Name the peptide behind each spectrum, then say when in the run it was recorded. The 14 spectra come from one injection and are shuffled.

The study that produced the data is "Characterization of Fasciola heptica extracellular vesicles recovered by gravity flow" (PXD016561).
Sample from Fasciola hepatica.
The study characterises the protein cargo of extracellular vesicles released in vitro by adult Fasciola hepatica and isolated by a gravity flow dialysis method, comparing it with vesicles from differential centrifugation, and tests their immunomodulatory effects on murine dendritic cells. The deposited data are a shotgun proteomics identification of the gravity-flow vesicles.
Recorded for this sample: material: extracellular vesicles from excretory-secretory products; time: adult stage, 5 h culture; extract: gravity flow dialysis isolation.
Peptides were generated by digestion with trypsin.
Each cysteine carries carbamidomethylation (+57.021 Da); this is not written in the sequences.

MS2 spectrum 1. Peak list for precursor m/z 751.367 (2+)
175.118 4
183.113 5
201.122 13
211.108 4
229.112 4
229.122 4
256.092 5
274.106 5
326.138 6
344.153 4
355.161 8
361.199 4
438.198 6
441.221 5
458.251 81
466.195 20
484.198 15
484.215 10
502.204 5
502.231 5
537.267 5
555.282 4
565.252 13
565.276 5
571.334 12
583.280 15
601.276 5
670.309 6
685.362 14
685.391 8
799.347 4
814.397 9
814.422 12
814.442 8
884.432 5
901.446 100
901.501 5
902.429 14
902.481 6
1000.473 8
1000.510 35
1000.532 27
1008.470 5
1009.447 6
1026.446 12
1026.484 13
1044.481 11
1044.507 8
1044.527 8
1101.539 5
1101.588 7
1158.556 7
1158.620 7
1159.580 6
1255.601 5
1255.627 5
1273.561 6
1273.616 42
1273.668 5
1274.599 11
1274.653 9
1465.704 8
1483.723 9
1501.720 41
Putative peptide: EVDGTVSENIPWR
Reliability: confident, 99%
Lower-ranked matches: none found
Labelled peaks: 901.446 y7 | 458.251 y3 | 1273.616 y11 | 1501.720 parent | 1000.532 y8 | 583.280 b6-H2O | 484.198 b5-H2O | 1026.484 b10-H2O | 201.122 a2 | 571.334 y4 | 814.422 y6 | 1044.481 b10 | 685.391 y5 | 1101.588 y9 | 326.138 b3-H2O | 670.309 b7-H2O | 1255.601 y11-H2O | 441.221 y3-NH3 | 601.276 b6 | 884.432 y7-NH3 | 229.122 b2 | 211.108 b2-H2O | 361.199 y2 | 799.347 b8-H2O | 175.118 y1
RT (min): 78.0

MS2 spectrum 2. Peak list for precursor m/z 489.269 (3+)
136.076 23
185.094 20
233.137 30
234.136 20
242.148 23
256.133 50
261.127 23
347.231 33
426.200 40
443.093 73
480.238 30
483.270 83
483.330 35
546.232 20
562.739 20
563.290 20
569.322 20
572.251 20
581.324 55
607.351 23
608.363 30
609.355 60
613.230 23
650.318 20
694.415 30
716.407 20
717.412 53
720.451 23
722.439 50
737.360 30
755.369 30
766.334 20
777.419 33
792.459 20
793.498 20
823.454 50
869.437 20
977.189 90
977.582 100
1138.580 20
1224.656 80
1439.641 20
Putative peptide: QLSDAKELYASLK
Reliability: confident, 99%
Lower-ranked matches: none found
Labelled peaks: 483.270 parent-H2O+++ | 1224.656 y11 | 581.324 y5 | 823.454 y7 | 426.200 b4-H2O | 347.231 y3 | 694.415 y6 | 755.369 b7-NH3 | 136.076 immonium Y | 242.148 b2 | 569.322 y10++
RT (min): 70.4

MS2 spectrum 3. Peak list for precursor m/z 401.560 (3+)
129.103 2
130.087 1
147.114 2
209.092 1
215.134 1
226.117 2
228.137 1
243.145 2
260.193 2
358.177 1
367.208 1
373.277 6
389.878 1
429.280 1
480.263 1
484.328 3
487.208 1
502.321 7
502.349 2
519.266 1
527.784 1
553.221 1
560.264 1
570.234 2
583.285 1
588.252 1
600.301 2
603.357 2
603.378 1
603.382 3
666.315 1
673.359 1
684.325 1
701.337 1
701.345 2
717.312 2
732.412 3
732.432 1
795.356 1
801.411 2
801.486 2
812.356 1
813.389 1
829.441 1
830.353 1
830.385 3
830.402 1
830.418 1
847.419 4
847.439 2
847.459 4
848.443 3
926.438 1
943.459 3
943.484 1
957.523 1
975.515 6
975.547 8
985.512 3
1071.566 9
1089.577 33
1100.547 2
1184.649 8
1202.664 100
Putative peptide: LNKDETEILK
Reliability: confident, 99%
Lower-ranked matches: none found
Labelled peaks: 1202.664 parent | 1089.577 y9 | 1071.566 y9-H2O | 975.547 y8 | 502.321 y4 | 373.277 y3 | 830.385 b7 | 732.412 y6 | 260.193 y2 | 147.114 y1 | 847.439 y7 | 600.301 b5 | 129.103 y1-H2O | 701.345 b6 | 830.418 y7-NH3 | 130.087 y1-NH3 | 829.441 y7-H2O | 228.137 b2 | 943.484 b8 | 684.325 b6-NH3 | 926.438 b8-NH3 | 957.523 y8-H2O | 603.378 y5
RT (min): 39.3

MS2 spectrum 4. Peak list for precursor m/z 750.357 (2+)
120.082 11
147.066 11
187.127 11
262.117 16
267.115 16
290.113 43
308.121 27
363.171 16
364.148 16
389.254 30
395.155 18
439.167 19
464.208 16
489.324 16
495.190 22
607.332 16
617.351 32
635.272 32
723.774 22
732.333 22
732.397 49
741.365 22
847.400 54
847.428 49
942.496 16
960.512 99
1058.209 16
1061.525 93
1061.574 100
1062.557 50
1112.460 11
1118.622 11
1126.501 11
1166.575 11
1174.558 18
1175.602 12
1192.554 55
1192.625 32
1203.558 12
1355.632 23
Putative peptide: GSYMTLDDEVTLR
Reliability: confident, 99%
Lower-ranked matches: none found
Labelled peaks: 1061.574 y9 | 960.512 y8 | 732.397 y6 | 847.428 y7 | 290.113 b3-H2O | 617.351 y5 | 389.254 y3 | 308.121 b3 | 1355.632 y11 | 741.365 parent-H2O++ | 439.167 b4 | 1174.558 y10-H2O | 942.496 y8-H2O
RT (min): 88.8

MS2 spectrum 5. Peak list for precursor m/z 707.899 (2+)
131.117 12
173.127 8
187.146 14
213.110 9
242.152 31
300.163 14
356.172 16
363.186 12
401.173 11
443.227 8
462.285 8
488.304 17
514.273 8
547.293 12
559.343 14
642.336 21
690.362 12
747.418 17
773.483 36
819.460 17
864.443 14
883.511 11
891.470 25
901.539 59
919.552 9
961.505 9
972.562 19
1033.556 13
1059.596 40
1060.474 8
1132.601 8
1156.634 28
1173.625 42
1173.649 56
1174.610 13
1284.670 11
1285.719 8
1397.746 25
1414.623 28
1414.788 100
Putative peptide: IQNSAQTLAEVLK
Reliability: confident, 99%
Lower-ranked matches: none found
Labelled peaks: 1414.788 parent | 901.539 y8 | 1173.649 y11 | 1059.596 y10 | 773.483 y7 | 242.152 b2 | 1156.634 y11-NH3 | 972.562 y9 | 488.304 y4 | 559.343 y5 | 883.511 y8-H2O | 1284.670 y12-NH3 | 443.227 b4
RT (min): 91.2

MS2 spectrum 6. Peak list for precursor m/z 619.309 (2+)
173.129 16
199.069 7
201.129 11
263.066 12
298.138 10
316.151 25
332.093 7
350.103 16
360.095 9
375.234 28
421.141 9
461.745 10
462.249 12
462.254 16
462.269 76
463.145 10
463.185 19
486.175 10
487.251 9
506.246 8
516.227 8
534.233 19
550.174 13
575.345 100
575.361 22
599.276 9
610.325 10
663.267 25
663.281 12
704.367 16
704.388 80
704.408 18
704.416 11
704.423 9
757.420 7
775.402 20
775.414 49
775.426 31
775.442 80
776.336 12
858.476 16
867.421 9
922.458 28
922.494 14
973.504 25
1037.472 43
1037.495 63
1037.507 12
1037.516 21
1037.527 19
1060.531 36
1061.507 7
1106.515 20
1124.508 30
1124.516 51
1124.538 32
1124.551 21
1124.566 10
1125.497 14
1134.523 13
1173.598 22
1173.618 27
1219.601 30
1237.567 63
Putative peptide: ISDM[+15.9949]AEISTVR
Reliability: confident, 99%
Lower-ranked matches: none found
Labelled peaks: 575.345 y5 | 704.388 y6 | 462.269 y4 | 1037.495 y9 | 1124.516 y10 | 1060.531 y10-CH4SO | 775.426 y7 | 922.458 y8 | 375.234 y3 | 316.151 b3 | 663.267 b6 | 1106.515 y10-H2O | 463.185 b4 | 534.233 b5 | 173.129 a2 | 350.103 int. SDM[+15.9949] | 776.336 b7 | 298.138 b3-H2O | 463.145 int. DM[+15.9949]AE | 461.745 y8++ | 421.141 int. SDM[+15.9949]A | 757.420 y7-H2O | 332.093 int. SDM[+15.9949]-H2O
RT (min): 41.5

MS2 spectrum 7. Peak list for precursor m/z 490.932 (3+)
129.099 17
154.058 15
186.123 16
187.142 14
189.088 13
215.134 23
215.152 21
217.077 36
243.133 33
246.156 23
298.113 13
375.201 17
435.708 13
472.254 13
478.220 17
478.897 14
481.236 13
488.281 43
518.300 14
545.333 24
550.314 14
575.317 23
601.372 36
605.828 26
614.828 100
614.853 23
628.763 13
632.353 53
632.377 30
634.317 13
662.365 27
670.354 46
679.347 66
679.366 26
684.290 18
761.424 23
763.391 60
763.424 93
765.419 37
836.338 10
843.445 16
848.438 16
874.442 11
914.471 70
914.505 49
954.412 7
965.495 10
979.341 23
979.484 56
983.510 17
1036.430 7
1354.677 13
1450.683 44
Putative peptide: IEEGKPSELLEAR
Reliability: confident, 99%
Lower-ranked matches: none found
Labelled peaks: 614.828 y11++ | 679.347 y12++ | 914.505 y8 | 670.354 y12-H2O++ | 488.281 y4 | 601.372 y5 | 243.133 b2 | 605.828 y11-H2O++ | 246.156 y2 | 983.510 b9 | 375.201 y3 | 550.314 y10++ | 435.708 b8++ | 965.495 b9-H2O
RT (min): 51.5

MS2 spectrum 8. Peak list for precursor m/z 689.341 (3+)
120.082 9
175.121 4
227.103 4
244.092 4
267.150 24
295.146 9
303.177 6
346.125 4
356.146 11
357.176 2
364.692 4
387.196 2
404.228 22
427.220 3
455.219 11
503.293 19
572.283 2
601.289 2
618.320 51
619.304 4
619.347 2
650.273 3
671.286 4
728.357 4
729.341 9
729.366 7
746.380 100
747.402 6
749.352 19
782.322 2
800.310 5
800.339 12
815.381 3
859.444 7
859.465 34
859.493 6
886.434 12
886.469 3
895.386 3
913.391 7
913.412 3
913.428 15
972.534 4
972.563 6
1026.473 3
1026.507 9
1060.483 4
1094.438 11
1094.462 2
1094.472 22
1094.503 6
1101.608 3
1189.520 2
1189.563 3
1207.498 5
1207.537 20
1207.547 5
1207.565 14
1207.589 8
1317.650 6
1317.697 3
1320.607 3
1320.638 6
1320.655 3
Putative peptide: FFPEEVSEELIQDVTQR
Reliability: confident, 99%
Lower-ranked matches: none found
Labelled peaks: 746.380 y6 | 618.320 y5 | 859.465 y7 | 267.150 a2 | 1094.472 b9 | 404.228 y3 | 749.352 b6 | 503.293 y4 | 886.434 y15++ | 356.146 int. PEE | 295.146 b2 | 120.082 immonium F | 729.341 y6-NH3 | 303.177 y2 | 1320.638 b11 | 1317.650 y11 | 1207.547 b10 | 227.103 int. PE | 364.692 y6-H2O++ | 671.286 int. PEEVSE | 346.125 int. SEE | 728.357 y6-H2O | 972.534 y8 | 244.092 int. QD | 175.121 y1 | 650.273 b5 | 1101.608 y9 | 357.176 int. IQD | 387.196 y3-NH3 | 1189.520 b10-H2O | 601.289 y5-NH3
RT (min): 122.3

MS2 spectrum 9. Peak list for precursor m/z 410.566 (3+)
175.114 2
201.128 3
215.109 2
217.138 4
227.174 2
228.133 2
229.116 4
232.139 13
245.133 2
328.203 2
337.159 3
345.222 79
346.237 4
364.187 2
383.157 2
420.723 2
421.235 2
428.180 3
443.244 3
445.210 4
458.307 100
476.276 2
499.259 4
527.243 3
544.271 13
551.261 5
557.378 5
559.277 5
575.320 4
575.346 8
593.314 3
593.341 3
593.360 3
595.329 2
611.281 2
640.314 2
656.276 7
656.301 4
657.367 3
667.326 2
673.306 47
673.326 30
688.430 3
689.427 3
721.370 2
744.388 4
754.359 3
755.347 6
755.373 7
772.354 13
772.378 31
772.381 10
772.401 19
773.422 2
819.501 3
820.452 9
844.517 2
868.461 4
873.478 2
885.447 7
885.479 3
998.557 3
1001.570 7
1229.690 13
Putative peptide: DIKSDNVLLGR
Reliability: confident, 99%
Lower-ranked matches: none found
Labelled peaks: 458.307 y4 | 345.222 y3 | 673.306 b6 | 232.139 y2 | 772.381 b7 | 656.276 b6-NH3 | 1001.570 y9 | 755.347 b7-NH3 | 559.277 b5 | 557.378 y5 | 229.116 b2 | 744.388 a7 | 885.479 b8 | 443.244 b8++ | 998.557 b9 | 337.159 b6++ | 754.359 b7-H2O | 873.478 y8 | 328.203 y3-NH3 | 227.174 int. LL
RT (min): 55.1

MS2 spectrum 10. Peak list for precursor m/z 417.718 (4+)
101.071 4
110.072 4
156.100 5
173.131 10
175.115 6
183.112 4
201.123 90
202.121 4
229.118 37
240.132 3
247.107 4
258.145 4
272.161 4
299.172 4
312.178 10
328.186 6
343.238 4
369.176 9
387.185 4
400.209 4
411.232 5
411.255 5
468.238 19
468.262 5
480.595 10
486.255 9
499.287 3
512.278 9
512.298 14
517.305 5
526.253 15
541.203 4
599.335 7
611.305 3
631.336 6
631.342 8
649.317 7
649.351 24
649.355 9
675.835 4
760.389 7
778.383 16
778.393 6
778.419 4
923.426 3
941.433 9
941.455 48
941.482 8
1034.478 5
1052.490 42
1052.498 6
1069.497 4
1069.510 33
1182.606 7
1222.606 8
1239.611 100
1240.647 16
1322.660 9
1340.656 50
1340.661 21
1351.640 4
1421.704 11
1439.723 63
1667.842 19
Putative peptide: DIVTGLQYEHTVHR
Reliability: confident, 99%
Lower-ranked matches: none found
Labelled peaks: 1239.611 y10 | 201.123 a2 | 1439.723 y12 | 941.455 y7 | 1052.490 y8-NH3 | 229.118 b2 | 1069.510 y8 | 1340.661 y11 | 1667.842 parent | 468.238 b5-H2O | 526.253 y8-H2O++ | 512.298 y4 | 1421.704 y12-H2O | 312.178 y2 | 1322.660 y11-H2O | 649.355 y5 | 486.255 b5 | 1222.606 y10-NH3 | 631.342 y5-H2O | 1182.606 y9 | 760.389 y6-H2O | 599.335 b6 | 328.186 b3 | 778.393 y6 | 411.232 b4-H2O | 110.072 immonium H | 258.145 int. VTG | 299.172 int. GLQ | 101.071 immonium Q | 272.161 int. TGL | 240.132 int. VTG-H2O | 611.305 y10-H2O++
RT (min): 53.7

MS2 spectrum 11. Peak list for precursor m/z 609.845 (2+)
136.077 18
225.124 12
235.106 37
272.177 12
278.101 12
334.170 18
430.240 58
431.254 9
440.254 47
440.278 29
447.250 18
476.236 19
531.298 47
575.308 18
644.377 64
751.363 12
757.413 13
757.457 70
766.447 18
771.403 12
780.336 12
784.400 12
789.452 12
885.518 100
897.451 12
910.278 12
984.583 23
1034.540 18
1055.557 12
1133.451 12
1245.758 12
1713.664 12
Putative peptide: YAVQLLTPASR
Reliability: confident, 99%
Lower-ranked matches: none found
Labelled peaks: 885.518 y8 | 757.457 y7 | 644.377 y6 | 430.240 y4 | 531.298 y5 | 235.106 b2 | 984.583 y9 | 136.077 immonium Y | 334.170 b3 | 575.308 b5 | 789.452 b7
RT (min): 74.5

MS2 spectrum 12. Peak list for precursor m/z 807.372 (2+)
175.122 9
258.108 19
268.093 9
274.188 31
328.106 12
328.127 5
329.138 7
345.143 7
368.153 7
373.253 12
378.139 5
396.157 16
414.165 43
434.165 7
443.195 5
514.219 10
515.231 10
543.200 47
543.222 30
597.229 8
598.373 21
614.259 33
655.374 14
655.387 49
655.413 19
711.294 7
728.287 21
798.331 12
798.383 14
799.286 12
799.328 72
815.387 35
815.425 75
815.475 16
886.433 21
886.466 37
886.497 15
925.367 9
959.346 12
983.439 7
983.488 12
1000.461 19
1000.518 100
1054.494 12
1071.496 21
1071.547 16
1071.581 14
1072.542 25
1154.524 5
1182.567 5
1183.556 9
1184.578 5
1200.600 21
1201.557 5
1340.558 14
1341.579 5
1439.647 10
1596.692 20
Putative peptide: [-17.0265]-QSSQEANACGPQVVR
Reliability: confident, 99%
Lower-ranked matches: none found
Labelled peaks: 1000.518 y9 | 815.425 y7 | 799.328 b8 | 655.387 y6 | 543.200 b5 | 414.165 b4 | 886.466 y8 | 274.188 y2 | 1200.600 y11 | 598.373 y5 | 728.287 b7 | 258.108 a3 | 396.157 b4-H2O | 1071.547 y10 | 798.383 y7-NH3 | 1340.558 b13 | 373.253 y3 | 1054.494 y10-NH3 | 959.346 b9 | 983.488 y9-NH3 | 1439.647 b14 | 1183.556 y11-NH3 | 175.122 y1 | 268.093 b3-H2O | 597.229 b6-NH3 | 345.143 int. SQE | 443.195 int. QEAN | 1182.567 y11-H2O
RT (min): 40.2

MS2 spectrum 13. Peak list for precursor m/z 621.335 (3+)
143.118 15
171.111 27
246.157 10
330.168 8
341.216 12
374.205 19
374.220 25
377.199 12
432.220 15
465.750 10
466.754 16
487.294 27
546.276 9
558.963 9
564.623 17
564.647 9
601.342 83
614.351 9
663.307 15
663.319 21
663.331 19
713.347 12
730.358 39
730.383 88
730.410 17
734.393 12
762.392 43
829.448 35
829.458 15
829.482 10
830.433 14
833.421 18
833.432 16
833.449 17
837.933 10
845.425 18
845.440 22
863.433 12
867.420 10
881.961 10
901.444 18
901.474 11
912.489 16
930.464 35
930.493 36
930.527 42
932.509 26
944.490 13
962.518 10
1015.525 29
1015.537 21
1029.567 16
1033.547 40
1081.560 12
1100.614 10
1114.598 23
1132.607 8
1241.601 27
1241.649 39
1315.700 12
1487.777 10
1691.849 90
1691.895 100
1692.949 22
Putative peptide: VAPAAHSQAVTVENIQAR
Reliability: confident, 99%
Lower-ranked matches: none found
Labelled peaks: 1691.895 y16 | 730.383 y6 | 601.342 y5 | 762.392 b8 | 1033.547 b11 | 930.493 y8 | 829.448 y7 | 171.111 b2 | 487.294 y4 | 932.509 b10 | 374.220 y3 | 1114.598 b12-H2O | 1015.537 b11-H2O | 912.489 y8-H2O | 466.754 b10++ | 833.432 b9 | 1029.567 y9 | 143.118 a2 | 1315.700 y12 | 713.347 y6-NH3 | 734.393 a8 | 1100.614 y10 | 246.157 y2 | 465.750 y8++ | 881.961 y17++ | 837.933 y16-NH3++ | 330.168 int. TVE | 1132.607 b12
RT (min): 41.6

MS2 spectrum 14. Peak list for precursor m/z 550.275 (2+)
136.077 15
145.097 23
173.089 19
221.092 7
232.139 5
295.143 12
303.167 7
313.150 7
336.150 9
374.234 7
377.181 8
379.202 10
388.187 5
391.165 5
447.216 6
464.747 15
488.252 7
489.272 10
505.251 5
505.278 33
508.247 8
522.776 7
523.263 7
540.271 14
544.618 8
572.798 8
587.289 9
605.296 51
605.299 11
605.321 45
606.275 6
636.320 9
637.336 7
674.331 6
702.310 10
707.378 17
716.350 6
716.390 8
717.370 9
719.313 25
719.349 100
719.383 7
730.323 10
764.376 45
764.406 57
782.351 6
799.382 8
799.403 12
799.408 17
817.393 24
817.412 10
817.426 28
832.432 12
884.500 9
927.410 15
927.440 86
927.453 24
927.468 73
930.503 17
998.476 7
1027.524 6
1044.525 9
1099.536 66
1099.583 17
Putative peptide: TAYGAFDLNK
Reliability: confident, 99%
Lower-ranked matches: none found
Labelled peaks: 1099.536 parent | 764.406 y7 | 927.453 y8 | 145.097 a2 | 173.089 b2 | 707.378 y6 | 136.077 immonium Y | 489.272 y4 | 336.150 b3 | 636.320 y5 | 998.476 y9 | 374.234 y3
RT (min): 63.2